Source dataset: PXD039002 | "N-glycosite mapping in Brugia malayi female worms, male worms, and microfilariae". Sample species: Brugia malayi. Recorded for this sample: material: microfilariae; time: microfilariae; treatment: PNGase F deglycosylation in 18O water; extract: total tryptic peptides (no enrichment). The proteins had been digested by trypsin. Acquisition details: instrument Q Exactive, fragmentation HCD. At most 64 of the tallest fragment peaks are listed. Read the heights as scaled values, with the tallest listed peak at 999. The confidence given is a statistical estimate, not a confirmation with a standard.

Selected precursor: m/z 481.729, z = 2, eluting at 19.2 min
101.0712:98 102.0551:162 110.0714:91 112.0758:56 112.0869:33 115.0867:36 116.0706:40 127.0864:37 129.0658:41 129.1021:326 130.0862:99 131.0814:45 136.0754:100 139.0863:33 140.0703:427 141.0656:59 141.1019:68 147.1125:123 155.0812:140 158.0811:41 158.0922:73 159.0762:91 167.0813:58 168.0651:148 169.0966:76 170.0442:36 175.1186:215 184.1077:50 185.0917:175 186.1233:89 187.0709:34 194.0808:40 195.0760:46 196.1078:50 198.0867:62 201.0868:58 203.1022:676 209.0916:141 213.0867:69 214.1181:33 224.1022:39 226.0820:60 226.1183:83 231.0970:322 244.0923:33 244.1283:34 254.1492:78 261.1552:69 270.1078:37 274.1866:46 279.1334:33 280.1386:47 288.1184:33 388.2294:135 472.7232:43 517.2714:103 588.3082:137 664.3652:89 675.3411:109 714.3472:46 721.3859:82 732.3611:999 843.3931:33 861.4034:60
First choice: TEGSAENVR, 0.99
Modifications: none
Intensity explained: 55%
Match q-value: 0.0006
Order taken from the database: none
Peak annotations:
101.0712 98 ?
102.0551 162 Imm-E
110.0714 91 ?
112.0758 56 ?
112.0869 33 Imm-R-17
115.0867 36 ?
116.0706 40 ?
127.0864 37 ?
129.0658 41 ?
129.1021 326 ?
130.0862 99 ?
131.0814 45 internal SA-28
136.0754 100 ?
139.0863 33 ?
140.0703 427 ?
141.0656 59 internal SA-18
141.1019 68 ?
147.1125 123 ?
155.0812 140 ?
158.0811 41 ?
158.0922 73 y1-17
159.0762 91 internal SA
167.0813 58 ?
168.0651 148 ?
169.0966 76 ?
170.0442 36 ?
175.1186 215 y1
184.1077 50 ?
185.0917 175 ?
186.1233 89 internal NV-28
187.0709 34 internal EG
194.0808 40 ?
195.0760 46 ?
196.1078 50 ?
198.0867 62 ?
201.0868 58 internal AE
203.1022 676 a2
209.0916 141 ?
213.0867 69 b2-18
214.1181 33 internal NV
224.1022 39 ?
226.0820 60 internal EN-18
226.1183 83 ?
231.0970 322 b2
244.0923 33 internal EN
244.1283 34 ?
254.1492 78 ?
261.1552 69 ?
270.1078 37 b3-18
274.1866 46 y2
279.1334 33 ?
280.1386 47 ?
288.1184 33 b3
388.2294 135 y3
472.7232 43 precursor-18^2
517.2714 103 y4
588.3082 137 y5
664.3652 89 ?
675.3411 109 y6
714.3472 46 y7-18
721.3859 82 ?
732.3611 999 y7
843.3931 33 y8-18
861.4034 60 y8